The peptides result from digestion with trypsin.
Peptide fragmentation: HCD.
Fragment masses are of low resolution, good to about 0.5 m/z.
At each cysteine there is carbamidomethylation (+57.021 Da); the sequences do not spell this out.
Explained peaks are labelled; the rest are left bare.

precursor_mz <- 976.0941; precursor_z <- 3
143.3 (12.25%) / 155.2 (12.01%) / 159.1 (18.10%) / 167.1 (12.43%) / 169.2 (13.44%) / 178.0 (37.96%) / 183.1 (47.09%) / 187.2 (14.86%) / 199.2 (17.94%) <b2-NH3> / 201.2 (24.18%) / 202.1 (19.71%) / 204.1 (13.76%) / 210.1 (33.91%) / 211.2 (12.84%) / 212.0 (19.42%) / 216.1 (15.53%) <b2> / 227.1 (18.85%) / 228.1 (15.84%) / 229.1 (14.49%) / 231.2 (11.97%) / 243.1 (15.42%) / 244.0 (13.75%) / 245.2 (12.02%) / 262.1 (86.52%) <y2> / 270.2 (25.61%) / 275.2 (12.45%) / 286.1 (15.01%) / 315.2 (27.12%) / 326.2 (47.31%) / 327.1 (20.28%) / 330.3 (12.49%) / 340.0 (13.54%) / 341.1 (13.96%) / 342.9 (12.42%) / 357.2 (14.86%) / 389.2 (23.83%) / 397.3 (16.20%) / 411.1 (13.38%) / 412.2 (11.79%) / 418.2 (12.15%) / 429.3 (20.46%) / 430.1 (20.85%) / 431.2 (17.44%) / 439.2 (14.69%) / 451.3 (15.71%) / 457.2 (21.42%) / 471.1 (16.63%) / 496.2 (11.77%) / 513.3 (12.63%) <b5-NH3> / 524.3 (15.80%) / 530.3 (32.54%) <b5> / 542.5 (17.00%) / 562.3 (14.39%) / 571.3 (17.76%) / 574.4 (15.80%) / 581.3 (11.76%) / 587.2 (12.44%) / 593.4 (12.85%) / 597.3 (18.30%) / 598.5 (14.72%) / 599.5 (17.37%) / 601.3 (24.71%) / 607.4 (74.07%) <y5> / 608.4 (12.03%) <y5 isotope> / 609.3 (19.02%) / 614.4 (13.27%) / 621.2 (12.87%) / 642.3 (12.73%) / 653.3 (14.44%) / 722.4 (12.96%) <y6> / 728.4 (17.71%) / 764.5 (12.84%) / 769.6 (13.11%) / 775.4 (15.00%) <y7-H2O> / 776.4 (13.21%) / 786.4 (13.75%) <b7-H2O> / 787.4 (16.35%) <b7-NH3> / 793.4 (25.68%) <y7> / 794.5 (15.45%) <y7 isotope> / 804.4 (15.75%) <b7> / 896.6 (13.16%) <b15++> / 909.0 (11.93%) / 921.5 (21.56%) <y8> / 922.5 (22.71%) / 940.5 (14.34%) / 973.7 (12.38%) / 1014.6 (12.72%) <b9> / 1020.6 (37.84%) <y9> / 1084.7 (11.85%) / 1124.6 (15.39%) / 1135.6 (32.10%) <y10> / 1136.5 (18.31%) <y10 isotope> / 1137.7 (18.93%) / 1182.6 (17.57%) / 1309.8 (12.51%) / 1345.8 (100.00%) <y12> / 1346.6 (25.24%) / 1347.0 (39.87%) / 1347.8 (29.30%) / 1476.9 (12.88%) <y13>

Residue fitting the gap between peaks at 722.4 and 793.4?
Between the peaks lies a gap of 71.0, matching alanine (A), for which the residue mass is 71.0.

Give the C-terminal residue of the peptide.
Arginine, i.e. R.

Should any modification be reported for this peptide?
No, nothing to report.

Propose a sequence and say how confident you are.
TNTNVNCPIECFMPLDVQADTEDSR (confidence 99%)

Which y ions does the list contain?
y2, y5, y6, y7, y8, y9, y10, y12 and y13.